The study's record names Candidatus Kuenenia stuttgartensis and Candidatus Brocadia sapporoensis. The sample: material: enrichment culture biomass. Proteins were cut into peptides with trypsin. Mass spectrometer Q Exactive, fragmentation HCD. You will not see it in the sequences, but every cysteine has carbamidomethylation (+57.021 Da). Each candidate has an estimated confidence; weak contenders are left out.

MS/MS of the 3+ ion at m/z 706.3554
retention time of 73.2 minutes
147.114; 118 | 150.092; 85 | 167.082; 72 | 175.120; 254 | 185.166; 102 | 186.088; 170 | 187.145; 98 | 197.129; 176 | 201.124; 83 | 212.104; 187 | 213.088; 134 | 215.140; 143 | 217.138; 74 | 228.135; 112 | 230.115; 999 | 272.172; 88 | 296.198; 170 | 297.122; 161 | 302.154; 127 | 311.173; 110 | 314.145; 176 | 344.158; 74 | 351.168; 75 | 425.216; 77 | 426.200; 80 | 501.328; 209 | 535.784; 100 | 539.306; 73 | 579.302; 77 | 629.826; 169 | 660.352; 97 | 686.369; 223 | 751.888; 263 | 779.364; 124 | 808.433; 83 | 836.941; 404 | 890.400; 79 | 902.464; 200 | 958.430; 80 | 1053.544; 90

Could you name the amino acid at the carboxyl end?
Arginine (R)

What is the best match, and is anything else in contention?
ANQMGLMITSPEVEDGLRR
How sure: 0.99

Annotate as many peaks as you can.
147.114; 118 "?" | 150.092; 85 "?" | 167.082; 72 "?" | 175.120; 254 "y1" | 185.166; 102 "?" | 186.088; 170 "b2" | 187.145; 98 "internal IT-28" | 197.129; 176 "internal IT-18" | 201.124; 83 "?" | 212.104; 187 "?" | 213.088; 134 "?" | 215.140; 143 "internal IT" | 217.138; 74 "?" | 228.135; 112 "?" | 230.115; 999 "?" | 272.172; 88 "?" | 296.198; 170 "?" | 297.122; 161 "b3-17" | 302.154; 127 "internal MGL" | 311.173; 110 "?" | 314.145; 176 "b3" | 344.158; 74 "?" | 351.168; 75 "?" | 425.216; 77 "?" | 426.200; 80 "?" | 501.328; 209 "y4" | 535.784; 100 "y9(2+)" | 539.306; 73 "?" | 579.302; 77 "y10(2+)" | 629.826; 169 "y11(2+)" | 660.352; 97 "?" | 686.369; 223 "y12(2+)" | 751.888; 263 "y13(2+)" | 779.364; 124 "?" | 808.433; 83 "y14(2+)" | 836.941; 404 "y15(2+)" | 890.400; 79 "?" | 902.464; 200 "y16(2+)" | 958.430; 80 "?" | 1053.544; 90 "y9-17"

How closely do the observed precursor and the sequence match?
The m/z calculates to 706.3541, so the error is +1.8 ppm.

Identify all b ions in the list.
b2 and b3.

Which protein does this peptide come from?
Peptidyl-prolyl cis-trans isomerase ppiD (ppiD, Q1Q206, Kuenenia stuttgartiensis), residues 86 to 104.